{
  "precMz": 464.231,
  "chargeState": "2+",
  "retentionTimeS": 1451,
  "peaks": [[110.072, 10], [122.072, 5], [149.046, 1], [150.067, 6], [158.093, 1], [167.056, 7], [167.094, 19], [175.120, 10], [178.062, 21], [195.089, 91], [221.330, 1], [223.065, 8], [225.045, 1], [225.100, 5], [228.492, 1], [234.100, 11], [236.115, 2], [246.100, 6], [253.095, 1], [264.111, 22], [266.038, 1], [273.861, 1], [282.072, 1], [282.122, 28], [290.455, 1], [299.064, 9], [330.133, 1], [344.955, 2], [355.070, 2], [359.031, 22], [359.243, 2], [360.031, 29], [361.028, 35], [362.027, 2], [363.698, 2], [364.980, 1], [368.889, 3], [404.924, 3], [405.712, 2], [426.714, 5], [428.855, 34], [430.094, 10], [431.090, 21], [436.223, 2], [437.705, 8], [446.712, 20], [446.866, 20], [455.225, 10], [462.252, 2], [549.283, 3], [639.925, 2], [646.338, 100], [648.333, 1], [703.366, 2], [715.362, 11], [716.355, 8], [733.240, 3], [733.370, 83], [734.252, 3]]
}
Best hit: PPSPSTN[Deamidated]AR (35%) / GHSAGPM[Oxidation]VR (10%)
Observed mass: 926.447 Da
Labelled peaks (best match): 175.120 y1, 455.225 parent-H2O(2+), 158.093 y1-NH3

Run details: The sample was taken from Homo sapiens. Spectra were acquired by HCD fragmentation.